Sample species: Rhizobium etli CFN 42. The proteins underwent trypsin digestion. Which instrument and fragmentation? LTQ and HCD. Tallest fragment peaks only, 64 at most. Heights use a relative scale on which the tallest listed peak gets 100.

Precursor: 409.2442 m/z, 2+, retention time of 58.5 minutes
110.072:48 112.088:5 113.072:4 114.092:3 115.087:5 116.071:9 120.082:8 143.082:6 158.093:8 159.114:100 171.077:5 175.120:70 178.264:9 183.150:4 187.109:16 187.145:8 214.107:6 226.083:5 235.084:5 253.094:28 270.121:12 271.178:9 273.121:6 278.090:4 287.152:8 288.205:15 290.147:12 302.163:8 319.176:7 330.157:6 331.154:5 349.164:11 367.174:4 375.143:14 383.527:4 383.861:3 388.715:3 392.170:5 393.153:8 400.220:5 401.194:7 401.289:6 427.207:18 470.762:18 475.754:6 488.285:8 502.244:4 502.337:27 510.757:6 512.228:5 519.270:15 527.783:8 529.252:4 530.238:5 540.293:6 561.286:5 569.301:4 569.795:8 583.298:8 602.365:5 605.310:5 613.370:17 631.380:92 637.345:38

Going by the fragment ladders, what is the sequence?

The precursor ion (m/z 409.2442, charge 2+) has a neutral mass of 816.474 Da.

Beginning at water plus a proton (19.018), read the y ions from the C-terminus:
y1 175.120: +156.102 = R
y2 288.205: +113.085 = L/I
y3 401.289: +113.084 = L/I
y4 502.337: +101.048 = T
y5 631.380: +129.043 = E
MH+ - last y ion: 186.10 = possibly S + V

Reading, N- to C-terminus: <186.10>ETLLR (unresolved stretches are given as masses). I and L are not distinguished.

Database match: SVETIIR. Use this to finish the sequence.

- SV: calculated 186.100, observed 186.10
Whole peptide: calculated 816.471 Da, measured 816.474.

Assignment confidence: 95%
Matched peaks: {"y1+": 175.120, "y2+": 288.205, "y3+": 401.289, "y4+": 502.337, "y5+": 631.380, "b2+": 187.109, "y1-NH3+": 158.093, "y2-NH3+": 271.178, "y5-H2O+": 613.370, "a2+": 159.114, "R-NH3 immonium": 112.088}